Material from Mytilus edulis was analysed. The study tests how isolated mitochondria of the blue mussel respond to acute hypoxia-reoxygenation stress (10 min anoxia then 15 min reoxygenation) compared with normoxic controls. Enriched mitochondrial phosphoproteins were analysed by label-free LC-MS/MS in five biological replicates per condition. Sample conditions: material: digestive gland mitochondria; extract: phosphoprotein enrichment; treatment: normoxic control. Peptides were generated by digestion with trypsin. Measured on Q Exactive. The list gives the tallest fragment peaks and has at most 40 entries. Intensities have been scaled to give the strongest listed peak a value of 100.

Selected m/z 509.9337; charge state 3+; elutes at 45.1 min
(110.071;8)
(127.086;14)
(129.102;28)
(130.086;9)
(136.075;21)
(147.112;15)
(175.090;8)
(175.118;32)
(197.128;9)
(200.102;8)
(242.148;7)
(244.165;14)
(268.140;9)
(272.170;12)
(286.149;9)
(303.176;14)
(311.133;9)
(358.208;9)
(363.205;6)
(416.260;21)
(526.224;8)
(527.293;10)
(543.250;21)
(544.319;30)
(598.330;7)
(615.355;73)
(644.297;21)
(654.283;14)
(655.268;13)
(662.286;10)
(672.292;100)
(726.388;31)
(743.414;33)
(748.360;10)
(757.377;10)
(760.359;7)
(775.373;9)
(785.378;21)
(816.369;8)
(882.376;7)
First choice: QREEEIQAQLQR - 0.99
Theoretical neutral mass: 1526.7801 Da
Precursor mass error: -0.6 ppm
Bond coverage: 8 of 11
Protein match: Armadillo repeat-containing protein 3 (MEDL_57363, A0A8S3UNT4)
Position in protein: 723-734
Species: Mytilus edulis
Measured neutral mass: 1526.779 Da
Order not fixed by the main ion series: Q1-E4
What each peak is: y1 175.12 | int QA 200.10 | int IQ 242.15 | b2-NH3 268.14 | y2-NH3 286.15 | y2 303.18 | y3 416.26 | b4-NH3 526.22 | y4-NH3 527.29 | b4 543.25 | y4 544.32 | y5-NH3 598.33 | y5 615.36 | a5 644.30 | b5-H2O 654.28 | b5-NH3 655.27 | b5 672.29 | y6-NH3 726.39 | y6 743.41 | a6 757.38 | b6 785.38